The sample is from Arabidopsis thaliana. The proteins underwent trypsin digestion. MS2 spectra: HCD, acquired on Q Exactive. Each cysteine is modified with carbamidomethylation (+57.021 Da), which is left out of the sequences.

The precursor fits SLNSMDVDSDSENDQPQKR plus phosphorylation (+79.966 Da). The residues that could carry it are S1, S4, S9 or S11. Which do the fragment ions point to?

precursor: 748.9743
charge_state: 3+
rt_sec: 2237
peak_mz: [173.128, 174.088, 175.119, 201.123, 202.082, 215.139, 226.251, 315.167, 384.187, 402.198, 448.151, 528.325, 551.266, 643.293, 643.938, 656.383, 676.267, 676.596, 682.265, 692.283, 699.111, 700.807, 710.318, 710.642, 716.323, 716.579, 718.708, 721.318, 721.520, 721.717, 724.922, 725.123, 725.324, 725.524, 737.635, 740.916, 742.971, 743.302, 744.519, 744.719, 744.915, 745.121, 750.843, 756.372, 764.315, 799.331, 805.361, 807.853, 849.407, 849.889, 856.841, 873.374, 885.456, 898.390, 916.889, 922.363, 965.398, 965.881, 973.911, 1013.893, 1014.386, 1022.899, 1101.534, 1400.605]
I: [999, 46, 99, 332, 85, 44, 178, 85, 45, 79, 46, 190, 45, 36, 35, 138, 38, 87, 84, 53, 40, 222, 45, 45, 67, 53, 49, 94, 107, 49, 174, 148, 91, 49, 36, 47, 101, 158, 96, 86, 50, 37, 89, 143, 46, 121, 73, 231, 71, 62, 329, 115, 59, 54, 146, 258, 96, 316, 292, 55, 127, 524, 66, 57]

So it is S9: SLNSMDVDS[Phospho]DSENDQPQKR. The modification must be on S9, not on S11, to fit y9++ at 551.266 and y9 at 1101.534. The ions y13++ at 799.331, y14++ at 856.841 and y15++ at 922.363 fit S9 and not S4. It is S9, and not S1, that fits b2 at 201.123, y14++ at 856.841 and y17++ at 1022.899.

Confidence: very high, 99%
Marked peaks: a2 (173.128), int(NS-CO) (174.088), y1 (175.119), b2 (201.123), int(NS) (202.082), b3 (315.167), b4-H2O (384.187), b4 (402.198), int(NSMD) (448.151), y4 (528.325), y9++ (551.266), y11-H3PO4++ (643.293), y5 (656.383), y17+++ (682.265), y11++ (692.283), y12-H3PO4++ (700.807), p-H3PO4+++ (716.323), p-H2O+++ (742.971), p-NH3+++ (743.302), y13++ (799.331), y14-H3PO4++ (807.853), y14++ (856.841), y15-H3PO4++ (873.374), y7 (885.456), y16-H3PO4++ (916.889), y15++ (922.363), y16++ (965.881), y17-H3PO4++ (973.911), y17-H2O++ (1013.893), y17-NH3++ (1014.386), y17++ (1022.899), y9 (1101.534), y12-H3PO4 (1400.605)